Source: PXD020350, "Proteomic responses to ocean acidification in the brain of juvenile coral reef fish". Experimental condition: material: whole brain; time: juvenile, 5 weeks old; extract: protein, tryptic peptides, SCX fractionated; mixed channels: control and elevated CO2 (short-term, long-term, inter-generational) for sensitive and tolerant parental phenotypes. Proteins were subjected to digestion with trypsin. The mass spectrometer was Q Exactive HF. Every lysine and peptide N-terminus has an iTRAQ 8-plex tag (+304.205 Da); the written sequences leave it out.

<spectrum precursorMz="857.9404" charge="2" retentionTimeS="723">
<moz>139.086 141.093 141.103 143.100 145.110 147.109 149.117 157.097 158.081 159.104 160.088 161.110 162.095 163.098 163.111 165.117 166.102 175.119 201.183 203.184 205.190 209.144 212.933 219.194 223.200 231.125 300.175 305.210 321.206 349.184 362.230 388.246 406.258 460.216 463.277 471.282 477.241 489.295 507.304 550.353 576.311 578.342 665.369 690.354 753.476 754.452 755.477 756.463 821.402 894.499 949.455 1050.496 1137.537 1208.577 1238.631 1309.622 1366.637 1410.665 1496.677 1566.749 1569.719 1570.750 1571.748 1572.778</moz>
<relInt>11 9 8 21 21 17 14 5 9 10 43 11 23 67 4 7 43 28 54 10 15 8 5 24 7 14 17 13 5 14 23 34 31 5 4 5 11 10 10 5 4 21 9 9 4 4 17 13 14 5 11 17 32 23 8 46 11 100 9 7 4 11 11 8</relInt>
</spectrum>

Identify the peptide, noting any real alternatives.
1) TTASTQMNVQSSR (high, 99%)

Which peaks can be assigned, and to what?
y1 175.12
y3 349.18
b1 406.26
y4-17 460.22
y4 477.24
b2-18 489.30
b2 507.30
a3 550.35
y5 576.31
b3 578.34
b4 665.37
y6 690.35
y7 821.40
b6 894.50
y8 949.46
y9 1050.50
y10 1137.54
y11 1208.58
b9 1238.63
y12 1309.62

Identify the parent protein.
Kinesin family member 21A (A0A3Q1GRX3), residues 210 to 222 (other genes whose proteins hold it: 7).